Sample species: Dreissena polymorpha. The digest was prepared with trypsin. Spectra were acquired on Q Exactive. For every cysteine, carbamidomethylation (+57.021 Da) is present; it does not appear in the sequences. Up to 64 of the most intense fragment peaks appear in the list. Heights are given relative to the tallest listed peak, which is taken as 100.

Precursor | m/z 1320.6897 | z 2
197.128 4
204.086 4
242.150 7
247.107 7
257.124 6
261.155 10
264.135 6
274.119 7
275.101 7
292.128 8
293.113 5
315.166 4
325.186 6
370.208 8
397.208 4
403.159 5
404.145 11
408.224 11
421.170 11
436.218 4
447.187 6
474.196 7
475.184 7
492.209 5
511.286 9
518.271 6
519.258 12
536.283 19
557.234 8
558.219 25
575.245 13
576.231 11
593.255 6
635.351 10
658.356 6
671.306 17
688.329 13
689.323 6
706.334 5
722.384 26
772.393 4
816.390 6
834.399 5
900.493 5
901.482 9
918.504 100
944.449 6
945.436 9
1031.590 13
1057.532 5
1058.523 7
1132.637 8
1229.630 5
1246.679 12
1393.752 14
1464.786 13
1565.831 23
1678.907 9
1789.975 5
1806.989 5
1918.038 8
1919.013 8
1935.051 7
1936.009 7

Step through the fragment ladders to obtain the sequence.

The precursor ion (m/z 1320.6897, charge 2+) has a neutral mass of 2639.365 Da.

y series (read from the C-terminus; start 19.018, water plus a proton):
y2 261.155: +242.137 = perhaps E + L/I, or K + N (order unknown)
y3 408.224: +147.069 = F
y4 536.283: +128.059 = Q
y5 635.351: +99.068 = V
y6 722.384: +87.033 = S
y8 918.504: +196.120 = perhaps P + V (order unknown)
y9 1031.590: +113.086 = L/I
y10 1132.637: +101.047 = T
y11 1246.679: +114.042 = N
y12 1393.752: +147.073 = F
y13 1464.786: +71.034 = A
y14 1565.831: +101.045 = T
y15 1678.907: +113.076 = L/I
Subtracting the last y ion from MH+: 961.47 = an unresolved gap

b series, N-terminal residue first, counted from a proton (1.007):
b2 292.128: +291.121 = perhaps Q + Y (order unknown)
b3 421.170: +129.042 = E
b4 492.209: +71.039 = A
b5 593.255: +101.046 = T
b6 706.334: +113.079 = L/I
b7 834.399: +128.065 = Q

b 834.399 plus y 1678.907 differs from the neutral mass plus two protons by 128.07 = Q

Putting the steps together: [291.121 Da]EATLQQLTAFNTL[196.120 Da]SVQF[242.137 Da]. This is not a full sequence. L is written for L/I.

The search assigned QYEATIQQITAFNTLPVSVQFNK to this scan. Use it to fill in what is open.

QY accounts for the 291.121 gap (calc. 291.122).
PV accounts for the 196.120 gap (calc. 196.121).
NK accounts for the 242.137 gap (calc. 242.138).
Peptide mass: 2639.360 Da (calculated).

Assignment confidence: 0.99
Fragment matches:
261.155 y2
408.224 y3
536.283 y4
635.351 y5
722.384 y6
918.504 y8
1031.590 y9
1132.637 y10
1246.679 y11
1393.752 y12
1464.786 y13
1565.831 y14
1678.907 y15
1806.989 y16
292.128 b2
421.170 b3
492.209 b4
593.255 b5
706.334 b6
834.399 b7
518.271 y4-H2O
519.258 y4-NH3
900.493 y8-H2O
901.482 y8-NH3
274.119 b2-H2O
275.101 b2-NH3
403.159 b3-H2O
404.145 b3-NH3
474.196 b4-H2O
475.184 b4-NH3
575.245 b5-H2O
576.231 b5-NH3
688.329 b6-H2O
816.390 b7-H2O
944.449 b8-H2O
945.436 b8-NH3
1057.532 b9-H2O
1058.523 b9-NH3
264.135 a2
197.128 internal PV
242.150 internal IQ
257.124 internal QQ
293.113 internal YE
315.166 internal SVQ
370.208 internal IQQ
511.286 internal PVSVQ
658.356 internal PVSVQF